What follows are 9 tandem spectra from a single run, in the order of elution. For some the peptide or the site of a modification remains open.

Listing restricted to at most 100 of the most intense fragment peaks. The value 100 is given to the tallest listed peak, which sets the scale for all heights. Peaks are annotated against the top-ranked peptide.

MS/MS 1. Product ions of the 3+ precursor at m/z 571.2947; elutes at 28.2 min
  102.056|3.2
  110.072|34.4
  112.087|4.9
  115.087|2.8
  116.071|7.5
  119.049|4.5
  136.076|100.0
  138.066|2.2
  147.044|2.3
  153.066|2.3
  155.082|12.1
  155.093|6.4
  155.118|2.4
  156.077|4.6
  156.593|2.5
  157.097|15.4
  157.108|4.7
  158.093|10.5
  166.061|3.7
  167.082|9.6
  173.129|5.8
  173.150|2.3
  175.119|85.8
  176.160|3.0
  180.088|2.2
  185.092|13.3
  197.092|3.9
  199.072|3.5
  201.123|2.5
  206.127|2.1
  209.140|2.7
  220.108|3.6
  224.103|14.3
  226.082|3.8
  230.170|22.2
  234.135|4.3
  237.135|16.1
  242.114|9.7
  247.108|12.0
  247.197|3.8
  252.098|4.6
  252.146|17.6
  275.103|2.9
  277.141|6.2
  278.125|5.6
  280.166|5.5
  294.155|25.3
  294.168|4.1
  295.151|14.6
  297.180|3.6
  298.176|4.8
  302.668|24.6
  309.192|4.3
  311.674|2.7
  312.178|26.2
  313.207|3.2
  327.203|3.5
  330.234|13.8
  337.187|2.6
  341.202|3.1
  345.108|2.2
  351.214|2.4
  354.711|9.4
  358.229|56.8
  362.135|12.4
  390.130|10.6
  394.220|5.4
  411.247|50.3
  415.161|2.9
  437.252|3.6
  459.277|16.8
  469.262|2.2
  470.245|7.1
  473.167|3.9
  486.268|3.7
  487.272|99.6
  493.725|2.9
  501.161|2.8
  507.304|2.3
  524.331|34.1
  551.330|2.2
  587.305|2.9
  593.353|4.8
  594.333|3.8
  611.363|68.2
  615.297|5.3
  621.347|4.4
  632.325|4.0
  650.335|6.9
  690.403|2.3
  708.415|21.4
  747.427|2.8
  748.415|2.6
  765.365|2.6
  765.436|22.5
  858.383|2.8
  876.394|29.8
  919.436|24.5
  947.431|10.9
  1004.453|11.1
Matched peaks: {"y(1) +R": 175.12, "y(2) +H": 312.18, "y(2)^2+": 156.59, "y(3) +V": 411.25, "y(3)^2+": 206.13, "y(4) +I": 524.33, "y(5) +S": 611.36, "y(6) +P": 708.42, "y(6)^2+": 354.71, "y(7) +G": 765.44, "b(1) +(+229.16)-Q": 358.23, "b(2) +E": 487.27, "b(3) +Y": 650.34, "b(4) +D": 765.37, "b(5) +E(-18.01)": 876.39, "b(6) +A": 947.43, "b(7) +G": 1004.45, "y(1)-H2O": 157.11, "y(1)-NH3": 158.09, "y(2)-H2O": 294.17, "y(2)-NH3": 295.15, "y(3)-NH3": 394.22, "y(4)-NH3": 507.30, "y(5)-H2O": 593.35, "y(5)-NH3": 594.33, "y(5)-H2O^2+": 297.18, "y(6)-H2O": 690.40, "y(7)-H2O": 747.43, "y(7)-NH3": 748.42, "b(2)-H2O": 469.26, "b(2)-NH3": 470.25, "b(3)-H2O": 632.33, "b(5)-H2O": 858.38, "a(1)": 330.23, "a(2)": 459.28, "a(6)": 919.44, "int. GP": 155.08, "int. PS-CO": 157.10, "int. PS-H2O": 167.08, "int. SI-CO": 173.13, "int. PS": 185.09, "int. SI": 201.12, "int. VH-CO": 209.14, "int. GPS-H2O": 224.10, "int. VH": 237.14, "int. GPS": 242.11, "int. PSI-H2O": 280.17, "int. PSI": 298.18, "int. YDE(-18.01)": 390.13, "int. SIVH": 437.25, "imm(E)": 102.06, "imm(H)": 110.07, "imm(R-NH3)": 112.09, "imm(Y)": 136.08, "tag ion": 230.17}
Top candidate: (+229.16)-QEYDE(-18.01)AGPSIVHR [tentative, 55%]; or (+229.16)-QEYD(-18.01)EAGPSIVHR [speculative, 35%]

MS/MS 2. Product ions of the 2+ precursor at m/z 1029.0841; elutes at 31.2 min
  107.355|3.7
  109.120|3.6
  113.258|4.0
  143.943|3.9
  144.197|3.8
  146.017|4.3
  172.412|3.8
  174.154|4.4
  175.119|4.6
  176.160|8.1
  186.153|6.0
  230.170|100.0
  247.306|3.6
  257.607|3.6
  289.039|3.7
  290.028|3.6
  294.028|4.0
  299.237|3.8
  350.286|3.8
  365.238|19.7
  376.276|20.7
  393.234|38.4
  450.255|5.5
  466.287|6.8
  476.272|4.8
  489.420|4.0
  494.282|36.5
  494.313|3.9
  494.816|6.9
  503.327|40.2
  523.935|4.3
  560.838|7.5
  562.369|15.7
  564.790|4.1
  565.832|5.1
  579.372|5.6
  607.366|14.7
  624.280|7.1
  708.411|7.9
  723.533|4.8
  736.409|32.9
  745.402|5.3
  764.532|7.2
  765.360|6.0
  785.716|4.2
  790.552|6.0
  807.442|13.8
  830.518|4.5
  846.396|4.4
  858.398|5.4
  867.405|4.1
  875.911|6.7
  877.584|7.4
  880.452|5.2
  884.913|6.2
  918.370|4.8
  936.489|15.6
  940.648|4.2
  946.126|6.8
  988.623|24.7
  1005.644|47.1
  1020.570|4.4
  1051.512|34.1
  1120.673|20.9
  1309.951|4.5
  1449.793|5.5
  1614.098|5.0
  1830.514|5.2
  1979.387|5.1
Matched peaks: {"y(1) +K(+229.16)": 376.28, "y(3) +GK(+229.16)": 790.55, "y(4) +S": 877.58, "y(5) +Q": 1005.64, "y(6) +N(+0.98)": 1120.67, "y(6)^2+": 560.84, "y(9) +EAE": 1449.79, "b(1) +(+229.16)-Y": 393.23, "b(2) +T": 494.28, "b(3) +I": 607.37, "b(4) +E": 736.41, "b(5) +A": 807.44, "b(6) +E": 936.49, "b(7) +N(+0.98)": 1051.51, "y(5)-NH3": 988.62, "b(2)-H2O": 476.27, "a(1)": 365.24, "a(2)": 466.29, "a(3)": 579.37, "a(4)": 708.41, "tag ion": 230.17}
Top candidate: (+229.16)-YTIEAEN(+0.98)QSGK(+229.16)K(+229.16) isolated at M+1 [good, 90%]
PTMs: a TMT 6/10/11-plex tag on the N-terminus, deamidation on N7, a TMT 6/10/11-plex tag on K11 and a TMT 6/10/11-plex tag on K12; Backbone bonds with an ion: 10 of 11

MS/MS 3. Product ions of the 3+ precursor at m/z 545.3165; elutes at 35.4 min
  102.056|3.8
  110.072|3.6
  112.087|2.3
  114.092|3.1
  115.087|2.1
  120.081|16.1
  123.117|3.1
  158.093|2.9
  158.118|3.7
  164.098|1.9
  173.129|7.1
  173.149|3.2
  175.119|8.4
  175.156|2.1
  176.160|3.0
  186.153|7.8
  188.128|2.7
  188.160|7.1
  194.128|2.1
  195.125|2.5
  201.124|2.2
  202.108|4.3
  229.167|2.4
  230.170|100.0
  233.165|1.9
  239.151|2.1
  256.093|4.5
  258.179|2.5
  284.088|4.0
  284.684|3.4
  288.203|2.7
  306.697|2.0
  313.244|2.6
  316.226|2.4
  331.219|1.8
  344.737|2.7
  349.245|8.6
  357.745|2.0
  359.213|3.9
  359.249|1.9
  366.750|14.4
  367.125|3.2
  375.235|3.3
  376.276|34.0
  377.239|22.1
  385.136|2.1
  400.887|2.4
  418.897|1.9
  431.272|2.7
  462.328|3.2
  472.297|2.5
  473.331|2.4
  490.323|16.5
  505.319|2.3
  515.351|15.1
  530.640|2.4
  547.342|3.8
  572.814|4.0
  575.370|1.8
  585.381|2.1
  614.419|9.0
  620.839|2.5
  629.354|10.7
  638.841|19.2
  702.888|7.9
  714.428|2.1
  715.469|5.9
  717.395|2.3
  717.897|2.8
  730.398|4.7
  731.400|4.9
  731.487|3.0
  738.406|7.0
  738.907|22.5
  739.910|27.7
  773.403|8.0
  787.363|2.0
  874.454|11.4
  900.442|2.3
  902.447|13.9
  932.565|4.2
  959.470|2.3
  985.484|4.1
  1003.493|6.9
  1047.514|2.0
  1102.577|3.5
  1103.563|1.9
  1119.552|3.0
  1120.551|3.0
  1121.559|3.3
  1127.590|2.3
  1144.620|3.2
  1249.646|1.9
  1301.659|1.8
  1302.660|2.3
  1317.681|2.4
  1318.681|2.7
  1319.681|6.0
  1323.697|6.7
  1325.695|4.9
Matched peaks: {"y(1) +K(+229.16)": 376.28, "y(3)^2+ +VR": 316.23, "y(4)^2+ +T": 366.75, "y(5)^2+ +E": 431.27, "y(8) +GD(-18.01)E": 1144.62, "y(8)^2+": 572.81, "y(9)^2+ +L": 629.35, "b(1) +(+229.16)-F": 377.24, "b(2) +L": 490.32, "b(3) +G": 547.34, "b(5) +D(-18.01)E": 773.40, "b(6) +E": 902.45, "b(7) +T": 1003.49, "y(1)-NH3": 359.25, "y(2)-NH3": 515.35, "y(2)-NH3^2+": 258.18, "y(3)-NH3": 614.42, "y(4)-NH3": 715.47, "y(4)-H2O^2+": 357.75, "y(8)-NH3": 1127.59, "b(7)-H2O": 985.48, "a(1)": 349.25, "a(2)": 462.33, "a(6)": 874.45, "int. GD(-18.01)E": 284.09, "imm(E)": 102.06, "imm(R-NH3)": 112.09, "imm(F)": 120.08, "tag ion": 230.17}
Top candidate: (+229.16)-FLGD(-18.01)EETVRK(+229.16) [fair, 75%]; or (+229.16)-FLGDE(-18.01)ETVRK(+229.16) [speculative, 15%]

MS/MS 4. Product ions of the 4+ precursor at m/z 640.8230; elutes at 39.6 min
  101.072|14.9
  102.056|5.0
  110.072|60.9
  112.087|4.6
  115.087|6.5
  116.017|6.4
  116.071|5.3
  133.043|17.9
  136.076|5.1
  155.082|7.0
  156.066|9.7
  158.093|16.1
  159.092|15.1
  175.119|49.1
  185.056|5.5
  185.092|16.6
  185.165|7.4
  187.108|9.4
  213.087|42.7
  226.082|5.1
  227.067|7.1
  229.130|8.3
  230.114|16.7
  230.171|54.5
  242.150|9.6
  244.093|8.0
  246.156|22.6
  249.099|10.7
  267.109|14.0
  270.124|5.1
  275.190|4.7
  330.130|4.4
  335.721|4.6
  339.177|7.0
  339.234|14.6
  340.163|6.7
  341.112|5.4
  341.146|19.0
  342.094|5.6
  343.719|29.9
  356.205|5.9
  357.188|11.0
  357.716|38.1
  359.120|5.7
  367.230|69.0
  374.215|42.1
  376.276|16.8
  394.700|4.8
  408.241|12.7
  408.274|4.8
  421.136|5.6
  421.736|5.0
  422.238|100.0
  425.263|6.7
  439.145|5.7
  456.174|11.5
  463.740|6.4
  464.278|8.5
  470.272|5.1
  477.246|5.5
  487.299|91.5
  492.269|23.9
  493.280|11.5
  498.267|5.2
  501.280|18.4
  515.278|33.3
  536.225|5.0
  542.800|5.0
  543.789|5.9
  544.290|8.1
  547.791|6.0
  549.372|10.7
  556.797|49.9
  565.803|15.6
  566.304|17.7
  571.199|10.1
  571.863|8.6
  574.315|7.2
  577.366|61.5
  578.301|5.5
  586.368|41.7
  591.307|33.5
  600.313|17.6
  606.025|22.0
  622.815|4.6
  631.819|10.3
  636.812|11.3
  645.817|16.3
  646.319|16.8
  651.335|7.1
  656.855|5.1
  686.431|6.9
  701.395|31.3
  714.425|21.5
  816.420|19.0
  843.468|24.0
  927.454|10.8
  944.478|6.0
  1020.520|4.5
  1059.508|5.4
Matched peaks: {"y(1) +R": 175.12, "y(2) +A": 246.16, "y(3) +Q": 374.22, "y(4) +I": 487.30, "y(5) +V": 586.37, "y(6) +D": 701.40, "y(7) +N(+0.98)": 816.42, "y(8) +Q": 944.48, "y(9) +D": 1059.51, "b(1) +(+229.16)-H": 367.23, "b(2) +P": 464.28, "b(3) +L": 577.37, "b(4) +H": 714.43, "b(4)^2+": 357.72, "b(5) +E": 843.47, "b(5)^2+": 422.24, "b(6)^2+ +W": 515.28, "b(7)^2+ +T": 565.80, "b(8)^2+ +C(+57.02)": 645.82, "y(1)-NH3": 158.09, "y(2)-NH3": 229.13, "y(3)-H2O": 356.21, "y(3)-NH3": 357.19, "y(4)-NH3": 470.27, "y(8)-NH3": 927.45, "y(8)-H2O^2+": 463.74, "b(7)-H2O^2+": 556.80, "b(8)-H2O^2+": 636.81, "a(1)": 339.23, "a(3)": 549.37, "a(4)": 686.43, "int. PD-CO": 185.09, "int. PD": 213.09, "int. IQ": 242.15, "int. DQ": 244.09, "int. HE-H2O": 249.10, "int. HE": 267.11, "int. N(+0.98)DV": 330.13, "int. PDQ": 341.15, "int. DQN(+0.98)": 359.12, "int. PDQN(+0.98)": 456.17, "int. PLHE": 477.25, "int. PDQN(+0.98)D": 571.20, "imm(Q)": 101.07, "imm(E)": 102.06, "imm(H)": 110.07, "imm(R-NH3)": 112.09, "imm(C(cam))": 133.04, "imm(W)": 159.09, "tag ion": 230.17, "b(7)^2+ iso1": 566.30, "b(8)^2+ iso1": 646.32}
Top candidate: (+229.16)-HPLHEWTC(+57.02)LPDQN(+0.98)DVIQAR isolated at M+1 [good, 90%]
PTMs: a TMT 6/10/11-plex tag on the N-terminus, carbamidomethylation on C8 and deamidation on N13; Backbone bonds with an ion: 17 of 18

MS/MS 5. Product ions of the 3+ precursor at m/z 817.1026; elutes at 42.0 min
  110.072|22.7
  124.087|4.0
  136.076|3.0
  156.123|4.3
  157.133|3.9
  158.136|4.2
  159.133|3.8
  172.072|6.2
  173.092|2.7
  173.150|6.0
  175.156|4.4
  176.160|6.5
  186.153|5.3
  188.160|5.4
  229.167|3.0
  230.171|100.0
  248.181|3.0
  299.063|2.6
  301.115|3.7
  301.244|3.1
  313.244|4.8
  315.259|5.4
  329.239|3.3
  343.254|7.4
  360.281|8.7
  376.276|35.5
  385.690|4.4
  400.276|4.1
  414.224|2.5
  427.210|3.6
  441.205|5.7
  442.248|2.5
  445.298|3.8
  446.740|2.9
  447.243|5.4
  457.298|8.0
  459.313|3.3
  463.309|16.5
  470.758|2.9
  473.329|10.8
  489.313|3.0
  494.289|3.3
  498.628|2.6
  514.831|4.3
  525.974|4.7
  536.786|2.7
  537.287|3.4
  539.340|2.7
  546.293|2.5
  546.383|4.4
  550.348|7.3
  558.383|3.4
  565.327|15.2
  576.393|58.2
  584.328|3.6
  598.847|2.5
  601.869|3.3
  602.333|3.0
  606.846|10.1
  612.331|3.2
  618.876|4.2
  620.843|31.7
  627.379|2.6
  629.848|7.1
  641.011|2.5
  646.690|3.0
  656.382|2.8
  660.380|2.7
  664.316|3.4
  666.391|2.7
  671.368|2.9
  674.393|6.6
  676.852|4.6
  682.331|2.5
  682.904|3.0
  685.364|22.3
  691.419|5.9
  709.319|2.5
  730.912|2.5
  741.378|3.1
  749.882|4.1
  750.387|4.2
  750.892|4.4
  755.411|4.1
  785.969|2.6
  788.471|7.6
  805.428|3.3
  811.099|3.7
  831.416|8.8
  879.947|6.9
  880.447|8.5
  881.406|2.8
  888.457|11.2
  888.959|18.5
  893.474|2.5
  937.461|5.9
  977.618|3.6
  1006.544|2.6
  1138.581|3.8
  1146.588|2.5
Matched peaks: {"y(1) +K(+229.16)": 376.28, "y(2) +S": 463.31, "y(3) +L": 576.39, "y(4) +D": 691.42, "y(5) +P": 788.47, "b(1) +(+229.16)-L": 343.25, "b(2) +N": 457.30, "b(4) +YK(+229.16)": 977.62, "b(4)^2+": 489.31, "b(6)^2+ +PQ": 601.87, "b(7)^2+ +E(+37.95)": 685.36, "b(8)^2+ +E": 749.88, "b(9)^2+ +Y": 831.42, "b(10)^2+ +P": 879.95, "b(11)^2+ +D": 937.46, "y(2)-H2O": 445.30, "y(3)-H2O": 558.38, "y(4)-NH3": 674.39, "b(7)-NH3^2+": 676.85, "b(8)-NH3^2+": 741.38, "a(1)": 315.26, "prec-H2O^3+": 811.10, "imm(Y)": 136.08, "tag ion": 230.17, "b(8)^2+ iso1": 750.39, "b(8)^2+ iso2": 750.89, "b(10)^2+ iso1": 880.45}
Top candidate: (+229.16)-LNYK(+229.16)PQEEYPDLSK(+229.16) plus a calcium ion in place of two protons (+37.947 Da), site not determined [good, 90%]

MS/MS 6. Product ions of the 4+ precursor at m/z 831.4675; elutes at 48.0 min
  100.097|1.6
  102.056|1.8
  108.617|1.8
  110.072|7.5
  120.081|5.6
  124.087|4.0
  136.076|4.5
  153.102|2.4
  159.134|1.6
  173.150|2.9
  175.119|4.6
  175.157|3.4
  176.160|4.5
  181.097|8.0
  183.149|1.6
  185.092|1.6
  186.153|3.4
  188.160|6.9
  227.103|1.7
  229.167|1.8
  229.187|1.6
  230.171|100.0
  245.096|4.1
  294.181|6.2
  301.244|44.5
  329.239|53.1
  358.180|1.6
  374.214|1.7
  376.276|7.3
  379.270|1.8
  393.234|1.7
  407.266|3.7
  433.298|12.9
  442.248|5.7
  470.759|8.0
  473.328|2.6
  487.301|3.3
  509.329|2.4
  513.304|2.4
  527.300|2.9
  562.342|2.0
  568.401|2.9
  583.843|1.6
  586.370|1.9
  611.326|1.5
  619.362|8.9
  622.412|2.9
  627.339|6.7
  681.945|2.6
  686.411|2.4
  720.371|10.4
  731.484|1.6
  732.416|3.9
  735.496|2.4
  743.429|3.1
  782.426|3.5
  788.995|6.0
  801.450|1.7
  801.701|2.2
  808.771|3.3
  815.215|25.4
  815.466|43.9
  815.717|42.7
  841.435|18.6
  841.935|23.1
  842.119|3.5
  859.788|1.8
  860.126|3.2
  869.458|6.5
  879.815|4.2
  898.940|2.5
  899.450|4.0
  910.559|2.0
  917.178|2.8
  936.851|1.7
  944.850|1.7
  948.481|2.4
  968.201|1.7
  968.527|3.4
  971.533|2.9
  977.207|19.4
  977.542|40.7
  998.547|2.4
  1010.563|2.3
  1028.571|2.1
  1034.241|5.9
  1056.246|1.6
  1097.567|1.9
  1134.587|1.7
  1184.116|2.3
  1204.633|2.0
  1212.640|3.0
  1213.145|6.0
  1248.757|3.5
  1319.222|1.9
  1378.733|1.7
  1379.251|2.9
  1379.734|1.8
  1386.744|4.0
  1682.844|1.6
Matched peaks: {"y(1) +K(+229.16)": 376.28, "y(2) +G": 433.30, "y(3) +E": 562.34, "y(4) +G": 619.36, "y(5) +Y": 782.43, "y(6) +S": 869.46, "y(7) +V": 968.53, "y(8) +E": 1097.57, "y(9)^2+ +R": 627.34, "y(11)^2+ +GE": 720.37, "y(13)^2+ +LE": 841.44, "y(14)^2+ +D": 898.94, "y(15)^2+ +V": 948.48, "y(18)^2+ +GNK(+229.16)": 1212.64, "y(18)^3+": 808.77, "y(21)^3+ +ILV": 917.18, "y(23)^3+ +PM(+15.99)": 998.55, "b(1) +(+229.16)-V": 329.24, "b(4) +PM(+15.99)I": 686.41, "b(3)-CH4SO": 509.33, "b(4)-CH4SO": 622.41, "b(5)-CH4SO": 735.50, "a(1)": 301.24, "prec-CH4SO^4+": 815.22, "int. PM(+15.99)I": 358.18, "int. M(+15.99)IL": 374.21, "imm(E)": 102.06, "imm(Y)": 136.08, "tag ion": 230.17, "prec-CH4SO^4+ iso1": 815.47, "prec-CH4SO^4+ iso2": 815.72, "y(13)^2+ iso1": 841.94, "y(18)^2+ iso1": 1213.15}
Top candidate: (+229.16)-VPM(+15.99)ILVGNK(+229.16)VDLEGEREVSYGEGK(+229.16) isolated at M+1 [good, 95%]
PTMs: a TMT 6/10/11-plex tag on the N-terminus, oxidation on M3, a TMT 6/10/11-plex tag on K9 and a TMT 6/10/11-plex tag on K24; Backbone bonds with an ion: 17 of 23

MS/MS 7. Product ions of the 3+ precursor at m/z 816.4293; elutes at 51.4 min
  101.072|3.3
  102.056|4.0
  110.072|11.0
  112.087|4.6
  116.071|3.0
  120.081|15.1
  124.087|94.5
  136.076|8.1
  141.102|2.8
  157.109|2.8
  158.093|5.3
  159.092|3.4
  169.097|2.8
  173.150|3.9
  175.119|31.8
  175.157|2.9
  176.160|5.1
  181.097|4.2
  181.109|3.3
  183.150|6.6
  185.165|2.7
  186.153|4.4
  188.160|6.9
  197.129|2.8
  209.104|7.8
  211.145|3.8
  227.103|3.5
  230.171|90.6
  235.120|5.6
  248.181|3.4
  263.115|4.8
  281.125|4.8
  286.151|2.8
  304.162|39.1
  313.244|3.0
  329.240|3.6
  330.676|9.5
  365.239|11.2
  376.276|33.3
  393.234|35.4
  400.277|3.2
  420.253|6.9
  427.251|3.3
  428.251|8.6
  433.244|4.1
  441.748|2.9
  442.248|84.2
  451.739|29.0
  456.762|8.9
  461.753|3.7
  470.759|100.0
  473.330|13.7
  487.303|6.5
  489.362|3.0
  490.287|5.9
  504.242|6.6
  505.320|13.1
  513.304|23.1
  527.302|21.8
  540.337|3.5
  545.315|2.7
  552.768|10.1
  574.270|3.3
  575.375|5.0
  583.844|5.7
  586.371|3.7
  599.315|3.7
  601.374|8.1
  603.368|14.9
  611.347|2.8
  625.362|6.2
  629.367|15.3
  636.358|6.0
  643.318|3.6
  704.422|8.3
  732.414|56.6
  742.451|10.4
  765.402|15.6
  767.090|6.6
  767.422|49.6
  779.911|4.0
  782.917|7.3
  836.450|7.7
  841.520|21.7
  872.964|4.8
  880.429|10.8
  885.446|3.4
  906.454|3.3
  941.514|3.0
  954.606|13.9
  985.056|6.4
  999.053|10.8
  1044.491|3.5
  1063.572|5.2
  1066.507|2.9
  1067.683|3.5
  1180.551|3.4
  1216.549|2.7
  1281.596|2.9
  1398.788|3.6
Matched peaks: no assignments
Top candidate: unknown

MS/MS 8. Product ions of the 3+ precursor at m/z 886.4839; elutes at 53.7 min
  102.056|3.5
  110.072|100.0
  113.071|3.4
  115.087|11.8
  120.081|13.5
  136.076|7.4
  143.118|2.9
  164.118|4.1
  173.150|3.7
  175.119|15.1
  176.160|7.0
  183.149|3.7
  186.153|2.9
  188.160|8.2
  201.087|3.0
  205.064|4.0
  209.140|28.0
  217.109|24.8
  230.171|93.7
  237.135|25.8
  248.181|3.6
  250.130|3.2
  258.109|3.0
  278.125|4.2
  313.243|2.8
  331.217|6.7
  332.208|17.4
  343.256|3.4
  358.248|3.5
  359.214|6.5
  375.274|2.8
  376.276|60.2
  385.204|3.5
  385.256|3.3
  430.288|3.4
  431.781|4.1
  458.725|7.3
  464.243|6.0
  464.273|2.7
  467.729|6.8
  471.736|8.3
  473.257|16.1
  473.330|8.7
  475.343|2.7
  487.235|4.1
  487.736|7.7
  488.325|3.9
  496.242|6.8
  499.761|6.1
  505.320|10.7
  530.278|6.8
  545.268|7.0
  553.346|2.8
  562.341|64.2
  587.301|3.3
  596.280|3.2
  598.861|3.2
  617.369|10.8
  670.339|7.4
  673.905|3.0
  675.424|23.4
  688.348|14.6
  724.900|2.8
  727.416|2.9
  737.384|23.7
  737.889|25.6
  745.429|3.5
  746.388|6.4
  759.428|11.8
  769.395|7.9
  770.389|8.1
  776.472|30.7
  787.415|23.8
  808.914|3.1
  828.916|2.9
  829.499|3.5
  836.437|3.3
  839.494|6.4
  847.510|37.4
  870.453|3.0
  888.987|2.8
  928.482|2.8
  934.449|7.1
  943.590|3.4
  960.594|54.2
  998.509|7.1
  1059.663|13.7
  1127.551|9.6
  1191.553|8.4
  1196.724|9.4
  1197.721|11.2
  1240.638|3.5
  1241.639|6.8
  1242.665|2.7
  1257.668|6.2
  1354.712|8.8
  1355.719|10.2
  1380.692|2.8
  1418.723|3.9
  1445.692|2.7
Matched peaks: {"y(1) +K(+229.16)": 376.28, "y(2) +E": 505.32, "y(3) +G": 562.34, "y(4) +L": 675.42, "y(5) +T": 776.47, "y(6) +A": 847.51, "y(7) +L": 960.59, "y(8) +V": 1059.66, "y(9) +H": 1196.72, "y(9)^2+": 598.86, "b(1) +(+229.16)-E": 359.21, "b(3) +GN": 530.28, "b(4) +G": 587.30, "b(5) +T": 688.35, "b(6) +V": 787.42, "b(7) +M(+15.99)": 934.45, "b(10) +GAE": 1191.55, "y(6)-H2O": 829.50, "b(5)-H2O": 670.34, "b(6)-NH3": 770.39, "b(7)-CH4SO": 870.45, "b(9)-CH4SO": 998.51, "b(10)-CH4SO": 1127.55, "b(11)-CH4SO": 1240.64, "a(1)": 331.22, "int. AE": 201.09, "int. M(+15.99)G": 205.06, "int. HV-CO": 209.14, "int. HV": 237.14, "int. GAE": 258.11, "imm(E)": 102.06, "imm(H)": 110.07, "tag ion": 230.17, "y(9) iso1": 1197.72, "b(11)-CH4SO iso1": 1241.64}
Top candidate: (+229.16)-EGNGTVM(+15.99)GAELRHVLATLGEK(+229.16) isolated at M+1 [good, 90%]
PTMs: a TMT 6/10/11-plex tag on the N-terminus, oxidation on M7 and a TMT 6/10/11-plex tag on K21; Backbone bonds with an ion: 16 of 20

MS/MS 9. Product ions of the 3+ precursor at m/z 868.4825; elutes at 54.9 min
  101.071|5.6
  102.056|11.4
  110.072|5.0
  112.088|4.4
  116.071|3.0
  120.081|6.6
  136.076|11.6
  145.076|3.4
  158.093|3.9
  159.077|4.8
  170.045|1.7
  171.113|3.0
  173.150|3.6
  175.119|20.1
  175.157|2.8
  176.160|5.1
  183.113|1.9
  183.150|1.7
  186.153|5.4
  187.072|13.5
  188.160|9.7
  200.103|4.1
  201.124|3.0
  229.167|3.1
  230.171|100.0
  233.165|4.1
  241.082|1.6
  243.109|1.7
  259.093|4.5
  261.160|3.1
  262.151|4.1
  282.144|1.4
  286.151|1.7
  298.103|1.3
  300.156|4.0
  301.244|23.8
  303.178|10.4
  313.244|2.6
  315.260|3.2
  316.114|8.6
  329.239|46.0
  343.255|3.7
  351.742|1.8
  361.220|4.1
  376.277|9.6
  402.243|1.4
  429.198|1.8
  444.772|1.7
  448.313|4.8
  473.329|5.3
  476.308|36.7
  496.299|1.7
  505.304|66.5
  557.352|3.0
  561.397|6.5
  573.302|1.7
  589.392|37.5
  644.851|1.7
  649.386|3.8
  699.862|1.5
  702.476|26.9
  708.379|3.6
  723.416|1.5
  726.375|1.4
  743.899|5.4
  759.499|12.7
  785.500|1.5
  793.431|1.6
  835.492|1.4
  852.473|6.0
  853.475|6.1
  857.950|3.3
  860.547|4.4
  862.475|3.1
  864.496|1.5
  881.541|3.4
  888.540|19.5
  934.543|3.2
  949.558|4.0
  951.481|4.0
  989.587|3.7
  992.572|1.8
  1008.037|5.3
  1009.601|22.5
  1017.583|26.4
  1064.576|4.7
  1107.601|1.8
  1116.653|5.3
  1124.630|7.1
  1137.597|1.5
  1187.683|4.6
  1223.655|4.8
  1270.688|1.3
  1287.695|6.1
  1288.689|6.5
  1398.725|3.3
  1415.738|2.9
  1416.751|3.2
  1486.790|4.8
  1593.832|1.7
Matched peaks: {"y(1) +R": 175.12, "y(2) +S": 262.15, "y(3) +V": 361.22, "y(5) +YK(+229.16)": 881.54, "y(7) +GA": 1009.60, "y(7)^2+": 505.30, "y(8) +D": 1124.63, "y(9) +Y": 1287.70, "y(10) +Q": 1415.74, "y(10)^2+": 708.38, "y(11) +A": 1486.79, "y(11)^2+": 743.90, "y(12)^2+ +V": 793.43, "y(13)^2+ +E": 857.95, "y(18)^2+": 1137.60, "b(1) +(+229.16)-V": 329.24, "b(2) +F": 476.31, "b(3) +L": 589.39, "b(4) +L": 702.48, "b(5) +G": 759.50, "b(6) +E": 888.54, "b(7) +E": 1017.58, "b(8) +V": 1116.65, "b(9) +A": 1187.68, "b(12) +QYD": 1593.83, "y(1)-NH3": 158.09, "y(7)-NH3": 992.57, "y(7)-H2O^2+": 496.30, "y(8)-NH3": 1107.60, "y(10)-NH3": 1398.73, "y(10)-NH3^2+": 699.86, "a(1)": 301.24, "a(2)": 448.31, "a(3)": 561.40, "a(6)": 860.55, "a(7)": 989.59, "prec-NH3^3+": 862.48, "int. GE-CO": 159.08, "int. LG": 171.11, "int. GE": 187.07, "int. AQ": 200.10, "int. FL-CO": 233.17, "int. EE-H2O": 241.08, "int. EE": 259.09, "int. FL": 261.16, "int. LGE-H2O": 282.14, "int. GEE-H2O": 298.10, "int. LGE": 300.16, "int. GEE": 316.11, "int. LGEE": 429.20, "int. GAYK(+229.16)": 649.39, "imm(Q)": 101.07, "imm(E)": 102.06, "imm(R-NH3)": 112.09, "imm(F)": 120.08, "imm(Y)": 136.08, "tag ion": 230.17, "y(9) iso1": 1288.69, "y(10) iso1": 1416.75}
Top candidate: (+229.16)-VFLLGEEVAQYDGAYK(+229.16)VSR isolated at M+1 [firm, 99%]
PTMs: a TMT 6/10/11-plex tag on the N-terminus and a TMT 6/10/11-plex tag on K16; Backbone bonds with an ion: 16 of 18

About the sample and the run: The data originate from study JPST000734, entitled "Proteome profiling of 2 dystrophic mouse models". In terms of species, the sample is from Mus musculus. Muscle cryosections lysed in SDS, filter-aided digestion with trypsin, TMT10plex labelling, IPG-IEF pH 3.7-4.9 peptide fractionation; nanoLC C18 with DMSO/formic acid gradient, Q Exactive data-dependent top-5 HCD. The sample: strain: C57BL/6 background; material: tibialis anterior muscle; health: mixed: healthy and Duchenne muscular dystrophy models; time: 16 weeks of age; multiplexed genotypes: wild type, mdx, mdx52 (3 mice each); fraction: IEF fraction 63. Proteins were cut into peptides with trypsin. Spectra were acquired by HCD fragmentation; the instrument was Q Exactive.